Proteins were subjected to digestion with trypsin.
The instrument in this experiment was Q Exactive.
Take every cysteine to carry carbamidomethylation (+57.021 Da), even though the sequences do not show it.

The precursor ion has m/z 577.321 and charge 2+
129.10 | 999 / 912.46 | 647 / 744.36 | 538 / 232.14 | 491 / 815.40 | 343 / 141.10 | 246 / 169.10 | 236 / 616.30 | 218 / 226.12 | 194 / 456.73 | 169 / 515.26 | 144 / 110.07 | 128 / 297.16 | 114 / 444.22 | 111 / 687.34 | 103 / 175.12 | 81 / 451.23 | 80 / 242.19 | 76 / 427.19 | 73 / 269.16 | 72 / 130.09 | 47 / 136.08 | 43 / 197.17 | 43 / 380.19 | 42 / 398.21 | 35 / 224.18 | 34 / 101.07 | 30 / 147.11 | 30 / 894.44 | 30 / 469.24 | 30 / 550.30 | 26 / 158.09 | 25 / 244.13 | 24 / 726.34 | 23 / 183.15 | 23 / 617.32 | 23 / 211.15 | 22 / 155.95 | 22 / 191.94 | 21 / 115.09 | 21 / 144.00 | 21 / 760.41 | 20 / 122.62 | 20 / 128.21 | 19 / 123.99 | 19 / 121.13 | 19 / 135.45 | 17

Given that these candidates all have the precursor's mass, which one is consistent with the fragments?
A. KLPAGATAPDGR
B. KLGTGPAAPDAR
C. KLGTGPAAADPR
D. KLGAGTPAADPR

A, peptide KLPAGATAPDGR. In terms of matched b and y ions, the counts are 11 for A, 4 for B, 4 for C and 4 for D.

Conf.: near certain
Assignments: 141.10 internal PA-28 | 158.09 y1-17 | 169.10 internal PA | 175.12 y1 | 183.15 internal LP-28 | 211.15 internal LP | 224.18 b2-18 | 226.12 internal PAG | 232.14 y2 | 242.19 b2 | 244.13 internal ATA | 297.16 internal PAGA | 398.21 internal PAGAT | 427.19 y4-17 | 444.22 y4 | 456.73 y10(2+) | 469.24 internal PAGATA | 515.26 y5 | 616.30 y6 | 687.34 y7 | 744.36 y8 | 815.40 y9 | 894.44 y10-18 | 912.46 y10